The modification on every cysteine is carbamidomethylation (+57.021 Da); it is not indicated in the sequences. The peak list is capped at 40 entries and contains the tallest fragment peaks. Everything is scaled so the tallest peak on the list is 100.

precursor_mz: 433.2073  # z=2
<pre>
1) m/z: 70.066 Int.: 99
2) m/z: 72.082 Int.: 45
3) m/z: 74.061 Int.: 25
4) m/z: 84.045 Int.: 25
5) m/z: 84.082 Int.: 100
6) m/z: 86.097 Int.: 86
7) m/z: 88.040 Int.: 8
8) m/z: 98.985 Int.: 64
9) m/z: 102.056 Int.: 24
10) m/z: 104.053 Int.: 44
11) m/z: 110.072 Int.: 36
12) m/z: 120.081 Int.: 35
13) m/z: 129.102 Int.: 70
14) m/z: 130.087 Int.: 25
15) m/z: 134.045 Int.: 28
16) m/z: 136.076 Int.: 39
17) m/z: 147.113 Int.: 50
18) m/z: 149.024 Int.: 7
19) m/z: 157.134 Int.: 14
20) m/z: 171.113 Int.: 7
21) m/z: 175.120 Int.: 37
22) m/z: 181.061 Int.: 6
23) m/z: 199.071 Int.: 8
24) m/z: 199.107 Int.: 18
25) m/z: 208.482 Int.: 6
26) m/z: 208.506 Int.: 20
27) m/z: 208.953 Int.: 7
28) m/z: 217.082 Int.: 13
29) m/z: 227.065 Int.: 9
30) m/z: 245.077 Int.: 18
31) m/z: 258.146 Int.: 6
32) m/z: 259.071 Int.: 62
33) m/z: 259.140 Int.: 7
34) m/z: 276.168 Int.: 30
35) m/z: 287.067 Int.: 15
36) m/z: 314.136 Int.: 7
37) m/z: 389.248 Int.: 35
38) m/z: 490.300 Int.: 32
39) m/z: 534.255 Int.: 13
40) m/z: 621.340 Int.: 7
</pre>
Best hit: EDMTLTR, very strong, 99%
Molecular formula: C34H60N10O14S
Calculated monoisotopic mass: 864.4011 Da
Precursor error: -1.2 ppm
Matched intensity: 34%
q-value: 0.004
Peptide ends: one end was not made by the enzyme
Order not fixed by the main ion series: E1-D2
What each peak is: y1 = 175.120 | y2 = 276.168 | y3 = 389.248 | y4 = 490.300 | y5 = 621.340 | b2 = 245.077 | y2-NH3 = 259.140 | b2-H2O = 227.065 | a1 = 102.056 | a2 = 217.082 | imm(T) = 74.061 | imm(E-H2O) = 84.045 | imm(L/I) = 86.097 | imm(D) = 88.040 | imm(M) = 104.053

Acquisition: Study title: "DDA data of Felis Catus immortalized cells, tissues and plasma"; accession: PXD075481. Species of origin: Felis catus. Sample conditions: material: brain tissue; health: healthy. The enzyme used for digestion was trypsin. The fragmentation method was HCD, and the measurements were made on Q Exactive HF.